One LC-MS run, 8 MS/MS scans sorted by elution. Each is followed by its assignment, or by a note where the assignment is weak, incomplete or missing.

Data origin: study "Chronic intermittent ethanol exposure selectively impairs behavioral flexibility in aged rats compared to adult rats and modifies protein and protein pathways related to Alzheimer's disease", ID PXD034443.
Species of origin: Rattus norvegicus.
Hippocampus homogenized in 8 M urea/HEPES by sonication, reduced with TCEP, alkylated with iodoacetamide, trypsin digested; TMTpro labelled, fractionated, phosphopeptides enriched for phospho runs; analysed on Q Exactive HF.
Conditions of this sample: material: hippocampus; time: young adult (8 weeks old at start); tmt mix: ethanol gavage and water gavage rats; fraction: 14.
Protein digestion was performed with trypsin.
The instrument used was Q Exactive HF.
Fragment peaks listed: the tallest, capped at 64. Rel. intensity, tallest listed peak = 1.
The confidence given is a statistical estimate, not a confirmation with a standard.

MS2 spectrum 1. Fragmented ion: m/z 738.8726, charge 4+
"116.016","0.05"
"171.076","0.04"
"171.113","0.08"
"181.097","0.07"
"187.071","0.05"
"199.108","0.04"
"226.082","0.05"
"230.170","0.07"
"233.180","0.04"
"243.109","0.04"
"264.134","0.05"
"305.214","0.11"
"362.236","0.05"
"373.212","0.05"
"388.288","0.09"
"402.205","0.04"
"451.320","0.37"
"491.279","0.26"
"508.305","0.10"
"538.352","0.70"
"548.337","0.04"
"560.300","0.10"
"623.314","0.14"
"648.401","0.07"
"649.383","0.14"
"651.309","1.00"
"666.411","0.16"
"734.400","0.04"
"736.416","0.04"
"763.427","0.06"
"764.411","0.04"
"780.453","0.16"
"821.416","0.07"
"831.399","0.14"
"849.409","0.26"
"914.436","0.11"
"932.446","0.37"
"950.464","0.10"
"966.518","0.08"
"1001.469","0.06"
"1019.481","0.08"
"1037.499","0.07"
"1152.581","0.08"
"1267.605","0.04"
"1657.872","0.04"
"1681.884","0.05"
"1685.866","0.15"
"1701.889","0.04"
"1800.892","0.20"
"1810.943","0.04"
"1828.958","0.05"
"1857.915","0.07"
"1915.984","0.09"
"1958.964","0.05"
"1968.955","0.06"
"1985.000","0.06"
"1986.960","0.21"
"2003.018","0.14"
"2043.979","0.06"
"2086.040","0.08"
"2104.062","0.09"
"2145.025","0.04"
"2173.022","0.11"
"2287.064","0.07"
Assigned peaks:
- y1 +K(+304.21), 451.320
- y2 +S, 538.352
- y3 +Q, 666.411
- y4 +N, 780.453
- y6 +GE, 966.518
- y8 +GE, 1152.581
- y9 +D, 1267.605
- y11 +EK(+304.21), 1828.958
- y12 +S, 1915.984
- y13 +S, 2003.018
- y14 +T, 2104.062
- b1 +(+304.21)-G, 362.236
- b2 +E, 491.279
- b3 +C(+57.02), 651.309
- b5 +PT, 849.409
- b6 +T, 950.464
- b7 +S, 1037.499
- b10 +SEK(+304.21), 1685.866
- b11 +D, 1800.892
- b12 +G, 1857.915
- b13 +E, 1986.960
- b14 +G, 2043.979
- b15 +E, 2173.022
- b16 +N, 2287.064
- y3-H2O, 648.401
- y3-NH3, 649.383
- y4-NH3, 763.427
- y11-H2O, 1810.943
- y13-H2O, 1985.000
- y14-H2O, 2086.040
- b5-H2O, 831.399
- b6-H2O, 932.446
- b7-H2O, 1019.481
- b13-H2O, 1968.955
- a3, 623.314
- a5, 821.416
- a10, 1657.872
- a13, 1958.964
- a15, 2145.025
- internal PT-CO, 171.113
- internal PT-H2O, 181.097
- internal GE, 187.071
- internal PT, 199.108
- internal NQ, 243.109
- internal K(+304.21)D, 548.337
- internal EK(+304.21)DG, 734.400
- internal SSEK(+304.21), 736.416
- internal SEK(+304.21)D, 764.411
- whole tag, 305.214
Call: (+304.21)-GEC(+57.02)PTTSSEK(+304.21)DGEGENQSK(+304.21) [0.99]
PTMs: a TMTpro tag on the N-terminus, carbamidomethylation on C3, a TMTpro tag on K10 and a TMTpro tag on K19
Cleavages seen: 16 of 18
Residues whose order the peaks leave open: P4-T5, E9-K10

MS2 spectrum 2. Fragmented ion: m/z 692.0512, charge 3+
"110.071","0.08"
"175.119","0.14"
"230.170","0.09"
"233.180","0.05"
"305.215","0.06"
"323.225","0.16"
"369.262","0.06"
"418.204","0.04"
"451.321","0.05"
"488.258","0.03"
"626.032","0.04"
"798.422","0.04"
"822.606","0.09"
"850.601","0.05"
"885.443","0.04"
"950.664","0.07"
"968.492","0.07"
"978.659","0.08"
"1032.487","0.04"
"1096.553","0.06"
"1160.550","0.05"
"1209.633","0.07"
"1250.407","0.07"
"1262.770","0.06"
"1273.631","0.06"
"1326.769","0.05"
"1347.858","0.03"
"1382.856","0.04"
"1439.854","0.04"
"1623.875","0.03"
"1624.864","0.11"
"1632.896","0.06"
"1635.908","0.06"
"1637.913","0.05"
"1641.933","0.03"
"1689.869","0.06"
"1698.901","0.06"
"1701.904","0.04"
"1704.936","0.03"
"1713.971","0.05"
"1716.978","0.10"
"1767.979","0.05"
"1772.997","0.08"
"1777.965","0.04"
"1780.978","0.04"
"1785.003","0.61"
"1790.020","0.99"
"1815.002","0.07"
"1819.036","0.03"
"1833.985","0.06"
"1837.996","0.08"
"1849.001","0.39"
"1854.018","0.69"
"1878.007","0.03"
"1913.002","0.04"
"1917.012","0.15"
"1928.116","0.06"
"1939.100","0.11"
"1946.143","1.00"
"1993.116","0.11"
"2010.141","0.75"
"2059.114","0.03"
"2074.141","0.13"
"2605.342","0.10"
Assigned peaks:
- y1 +R, 175.119
- y4 +NQA, 488.258
- b1^2 +(+304.21)-K(+304.21), 369.262
- b2 +I, 850.601
- b3 +Q, 978.659
- b6 +M(+15.99)SN, 1326.769
- b7 +L, 1439.854
- y7-CH4SO, 798.422
- y9-CH4SO, 1032.487
- y10-CH4SO, 1160.550
- y11-CH4SO, 1273.631
- b6-CH4SO, 1262.770
- a2, 822.606
- a3, 950.664
- precursor, 2074.141
- whole tag, 305.215
Call: (+304.21)-K(+304.21)IQM(+15.99)SNLM(+15.99)NQAR [0.90]
PTMs: a TMTpro tag on the N-terminus, a TMTpro tag on K1, oxidation on M4 and oxidation on M8
Cleavages seen: 7 of 11
Residues whose order the peaks leave open: M4-N6, N9-A11

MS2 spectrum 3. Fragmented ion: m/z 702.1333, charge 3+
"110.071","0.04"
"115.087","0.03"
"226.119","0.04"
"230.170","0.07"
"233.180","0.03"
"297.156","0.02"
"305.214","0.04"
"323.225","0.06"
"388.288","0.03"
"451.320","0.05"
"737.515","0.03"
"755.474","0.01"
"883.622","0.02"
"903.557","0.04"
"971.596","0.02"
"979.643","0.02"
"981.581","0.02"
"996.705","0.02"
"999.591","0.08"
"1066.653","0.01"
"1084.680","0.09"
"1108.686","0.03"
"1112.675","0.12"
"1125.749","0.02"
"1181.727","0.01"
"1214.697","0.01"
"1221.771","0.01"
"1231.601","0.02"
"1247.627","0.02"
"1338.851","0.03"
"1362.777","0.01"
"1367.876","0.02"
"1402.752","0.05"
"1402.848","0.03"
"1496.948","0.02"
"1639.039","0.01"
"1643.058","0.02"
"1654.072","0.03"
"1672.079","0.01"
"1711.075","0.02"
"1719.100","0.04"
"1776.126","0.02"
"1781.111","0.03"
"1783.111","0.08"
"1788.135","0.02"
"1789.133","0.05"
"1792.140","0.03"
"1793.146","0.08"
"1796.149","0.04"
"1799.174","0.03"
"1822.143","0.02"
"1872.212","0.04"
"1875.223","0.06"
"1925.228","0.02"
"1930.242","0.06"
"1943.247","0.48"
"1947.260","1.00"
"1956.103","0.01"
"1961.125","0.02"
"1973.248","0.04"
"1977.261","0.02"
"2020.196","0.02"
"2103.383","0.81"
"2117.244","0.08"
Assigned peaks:
- y1 +K(+304.21), 451.320
- y2 +K(+304.21), 883.622
- y3 +I, 996.705
- y4 +E, 1125.749
- y6 +LE, 1367.876
- b1 +(+304.21)-K(+304.21), 737.515
- b3 +LE, 979.643
- b4 +E, 1108.686
- b5 +I, 1221.771
- b6 +K(+304.21), 1654.072
- whole tag, 305.214
Call: (+304.21)-K(+304.21)LEEIK(+304.21)K(+304.21) [0.75]; (+304.21)-K(+304.21)IEELK(+304.21)K(+304.21) [0.15]
I/L variants: identical fragment masses.

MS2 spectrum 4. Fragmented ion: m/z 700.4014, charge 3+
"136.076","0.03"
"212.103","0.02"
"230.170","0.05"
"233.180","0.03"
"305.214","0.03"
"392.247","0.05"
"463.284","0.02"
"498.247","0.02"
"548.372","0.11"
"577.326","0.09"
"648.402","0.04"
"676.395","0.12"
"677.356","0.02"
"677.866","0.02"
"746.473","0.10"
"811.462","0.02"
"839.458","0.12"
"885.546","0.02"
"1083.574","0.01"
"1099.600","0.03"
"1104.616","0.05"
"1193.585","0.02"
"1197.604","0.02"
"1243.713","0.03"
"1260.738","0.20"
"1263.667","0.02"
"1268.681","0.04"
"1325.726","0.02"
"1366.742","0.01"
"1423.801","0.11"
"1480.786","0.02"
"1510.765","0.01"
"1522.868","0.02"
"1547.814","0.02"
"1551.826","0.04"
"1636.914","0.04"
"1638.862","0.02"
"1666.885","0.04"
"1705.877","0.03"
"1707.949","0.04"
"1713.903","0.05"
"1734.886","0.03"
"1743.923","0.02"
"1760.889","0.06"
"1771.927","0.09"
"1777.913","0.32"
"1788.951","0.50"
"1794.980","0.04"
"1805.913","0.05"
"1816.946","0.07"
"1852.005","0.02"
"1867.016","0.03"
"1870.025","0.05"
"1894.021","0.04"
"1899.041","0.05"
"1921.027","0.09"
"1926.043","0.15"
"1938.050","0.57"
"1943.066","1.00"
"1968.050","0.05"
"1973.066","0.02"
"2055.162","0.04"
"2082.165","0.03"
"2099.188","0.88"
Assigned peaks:
- y2 +PK(+304.21), 548.372
- y4 +PT, 746.473
- y8, 1260.738
- y9 +Y, 1423.801
- y10 +V, 1522.868
- y11 +N, 1636.914
- y12 +A, 1707.949
- b1 +(+304.21)-S, 392.247
- b2 +A, 463.284
- b3 +N, 577.326
- b4 +V, 676.395
- b5 +Y, 839.458
- b11, 1551.826
- y5-NH3, 885.546
- y8-NH3, 1243.713
- a4, 648.402
- a5, 811.462
- precursor, 2099.188
- imm Y, 136.076
- whole tag, 305.214
Call: (+304.21)-SANVYPNFRPTPK(+304.21) [0.99]
PTMs: a TMTpro tag on the N-terminus and a TMTpro tag on K13
Cleavages seen: 7 of 12
Residues whose order the peaks leave open: P6-R9, P10-T11, P12-K13

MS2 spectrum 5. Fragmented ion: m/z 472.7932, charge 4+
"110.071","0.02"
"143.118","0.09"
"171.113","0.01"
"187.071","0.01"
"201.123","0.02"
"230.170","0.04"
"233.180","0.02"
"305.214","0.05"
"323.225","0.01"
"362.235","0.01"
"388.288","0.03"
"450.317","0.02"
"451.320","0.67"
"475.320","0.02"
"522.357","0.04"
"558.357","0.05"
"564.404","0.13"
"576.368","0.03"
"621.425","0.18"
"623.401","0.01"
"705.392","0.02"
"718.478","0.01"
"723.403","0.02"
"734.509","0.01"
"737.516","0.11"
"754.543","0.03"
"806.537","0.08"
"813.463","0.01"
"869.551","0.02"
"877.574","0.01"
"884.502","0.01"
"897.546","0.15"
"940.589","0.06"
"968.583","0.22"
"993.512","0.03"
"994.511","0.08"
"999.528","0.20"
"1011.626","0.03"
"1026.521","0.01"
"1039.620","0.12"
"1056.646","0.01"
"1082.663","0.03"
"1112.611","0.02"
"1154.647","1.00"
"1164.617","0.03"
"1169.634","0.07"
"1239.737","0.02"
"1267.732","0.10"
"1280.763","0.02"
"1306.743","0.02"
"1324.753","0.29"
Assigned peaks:
- y1 +K(+304.21), 451.320
- y2 +L, 564.404
- y3 +G, 621.425
- y4 +L, 734.509
- b1 +(+304.21)-K(+304.21), 737.516
- b2 +C(+57.02), 897.546
- b3 +A, 968.583
- b4 +A, 1039.620
- b5 +D, 1154.647
- b6 +L, 1267.732
- b7 +G, 1324.753
- b7-H2O, 1306.743
- a2, 869.551
- a3, 940.589
- a4, 1011.626
- a6, 1239.737
- internal LG-CO, 143.118
- internal LG, 171.113
- internal AD, 187.071
- whole tag, 305.214
Call: (+304.21)-K(+304.21)C(+57.02)AADLGLK(+304.21) [0.99]
PTMs: a TMTpro tag on the N-terminus, a TMTpro tag on K1, carbamidomethylation on C2 and a TMTpro tag on K9
Cleavages seen: 8 of 8
Residues whose order the peaks leave open: none

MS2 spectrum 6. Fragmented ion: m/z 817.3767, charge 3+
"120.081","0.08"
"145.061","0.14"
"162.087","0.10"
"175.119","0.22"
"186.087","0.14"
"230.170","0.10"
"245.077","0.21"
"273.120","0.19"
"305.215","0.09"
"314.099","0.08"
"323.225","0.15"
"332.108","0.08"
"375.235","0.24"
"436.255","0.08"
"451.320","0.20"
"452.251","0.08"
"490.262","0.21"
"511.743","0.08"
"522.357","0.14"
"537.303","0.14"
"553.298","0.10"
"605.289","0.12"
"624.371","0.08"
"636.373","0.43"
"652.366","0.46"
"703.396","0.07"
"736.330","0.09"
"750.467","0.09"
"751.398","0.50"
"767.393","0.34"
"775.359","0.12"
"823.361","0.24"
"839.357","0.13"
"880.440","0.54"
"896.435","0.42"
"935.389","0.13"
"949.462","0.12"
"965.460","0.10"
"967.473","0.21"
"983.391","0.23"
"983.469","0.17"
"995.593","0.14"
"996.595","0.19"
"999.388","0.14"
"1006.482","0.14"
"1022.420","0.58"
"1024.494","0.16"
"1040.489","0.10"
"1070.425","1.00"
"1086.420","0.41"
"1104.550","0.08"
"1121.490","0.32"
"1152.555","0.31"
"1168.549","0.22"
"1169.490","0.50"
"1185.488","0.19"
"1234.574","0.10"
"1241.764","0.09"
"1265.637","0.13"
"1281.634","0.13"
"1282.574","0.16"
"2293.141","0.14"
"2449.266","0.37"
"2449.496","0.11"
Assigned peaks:
- y1 +R, 175.119
- y3 +TV, 375.235
- y4 +D, 490.262
- y5 +D, 605.289
- y6 +M, 736.330
- y7 +S, 823.361
- y8 +C(+57.02), 983.391
- y9 +S, 1070.425
- y10 +V, 1169.490
- y11 +L, 1282.574
- b1 +(+304.21)-M(+15.99), 452.251
- b2 +T, 553.298
- b3 +V, 652.366
- b4 +D, 767.393
- b5 +E, 896.435
- b6 +S, 983.469
- b7 +G, 1040.489
- b8 +Q, 1168.549
- b9 +L, 1281.634
- b4-CH4SO, 703.396
- b6-H2O, 965.460
- b8-CH4SO, 1104.550
- a3, 624.371
- internal SGQ, 273.120
- internal DES-H2O, 314.099
- internal DES, 332.108
- whole tag, 305.215
Call: (+304.21)-M(+15.99)TVDESGQLVSC(+57.02)SMDDTVR [0.75]; (+304.21)-MTVDESGQLVSC(+57.02)SM(+15.99)DDTVR [0.20]
The site of the modification is ambiguous.

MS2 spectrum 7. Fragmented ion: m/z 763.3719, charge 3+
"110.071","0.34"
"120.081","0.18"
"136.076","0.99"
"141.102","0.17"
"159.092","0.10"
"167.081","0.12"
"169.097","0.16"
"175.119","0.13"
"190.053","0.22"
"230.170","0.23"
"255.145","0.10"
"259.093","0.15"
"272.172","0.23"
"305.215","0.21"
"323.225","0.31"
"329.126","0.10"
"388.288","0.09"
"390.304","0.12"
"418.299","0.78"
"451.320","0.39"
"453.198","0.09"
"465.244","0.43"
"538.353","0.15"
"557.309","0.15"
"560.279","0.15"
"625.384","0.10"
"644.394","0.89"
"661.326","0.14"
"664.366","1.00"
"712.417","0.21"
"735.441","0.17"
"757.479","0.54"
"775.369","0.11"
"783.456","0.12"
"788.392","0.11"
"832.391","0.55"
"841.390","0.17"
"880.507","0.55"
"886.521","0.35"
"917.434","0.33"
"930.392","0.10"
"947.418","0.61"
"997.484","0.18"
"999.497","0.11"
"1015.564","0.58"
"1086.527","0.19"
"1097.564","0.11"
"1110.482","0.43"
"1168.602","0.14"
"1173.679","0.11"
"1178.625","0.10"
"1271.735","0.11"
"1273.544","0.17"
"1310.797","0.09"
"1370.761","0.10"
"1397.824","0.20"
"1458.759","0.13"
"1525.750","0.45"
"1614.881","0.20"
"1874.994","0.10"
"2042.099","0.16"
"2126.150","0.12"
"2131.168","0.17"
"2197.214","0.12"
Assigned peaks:
- y1 +R, 175.119
- y2 +P, 272.172
- y5 +SSN, 560.279
- y6 +T, 661.326
- y7 +N, 775.369
- y8 +G, 832.391
- y9 +D, 947.418
- y10 +Y, 1110.482
- y11 +Y, 1273.544
- b1 +(+304.21)-L, 418.299
- b3 +PE, 644.394
- b4 +I, 757.479
- b5 +E, 886.521
- b6 +E, 1015.564
- b7 +Y, 1178.625
- y2-NH3, 255.145
- y9-NH3, 930.392
- a1, 390.304
- internal EE, 259.093
- imm Y, 136.076
- whole tag, 305.215
Call: (+304.21)-LPEIEEYYDGNTSSNPR [0.99]
PTMs: a TMTpro tag on the N-terminus
Cleavages seen: 13 of 16
Residues whose order the peaks leave open: P2-E3, S13-N15

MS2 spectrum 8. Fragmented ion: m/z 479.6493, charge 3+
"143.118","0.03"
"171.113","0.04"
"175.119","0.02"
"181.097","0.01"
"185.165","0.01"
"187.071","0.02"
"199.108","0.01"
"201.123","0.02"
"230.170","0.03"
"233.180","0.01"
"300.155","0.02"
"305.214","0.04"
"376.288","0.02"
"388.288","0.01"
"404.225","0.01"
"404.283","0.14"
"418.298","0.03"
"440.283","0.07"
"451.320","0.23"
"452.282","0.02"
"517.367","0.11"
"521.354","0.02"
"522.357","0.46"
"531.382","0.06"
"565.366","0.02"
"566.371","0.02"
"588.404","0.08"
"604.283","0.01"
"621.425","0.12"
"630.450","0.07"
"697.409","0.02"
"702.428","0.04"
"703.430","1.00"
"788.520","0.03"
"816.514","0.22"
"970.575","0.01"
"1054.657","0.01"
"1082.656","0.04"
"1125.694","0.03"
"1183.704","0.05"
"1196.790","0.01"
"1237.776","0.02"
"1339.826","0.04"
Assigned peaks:
- y1 +K(+304.21), 451.320
- y2 +A, 522.357
- y3 +V, 621.425
- b1 +(+304.21)-V, 404.283
- b2 +L, 517.367
- b3 +A, 588.404
- b4 +D, 703.430
- b5 +I, 816.514
- a1, 376.288
- a5, 788.520
- internal VA-CO, 143.118
- internal VA, 171.113
- internal AD, 187.071
- internal LAD, 300.155
- whole tag, 305.214
Call: (+304.21)-VLADIVAK(+304.21) [0.99]
PTMs: a TMTpro tag on the N-terminus and a TMTpro tag on K8
Cleavages seen: 7 of 7
Residues whose order the peaks leave open: none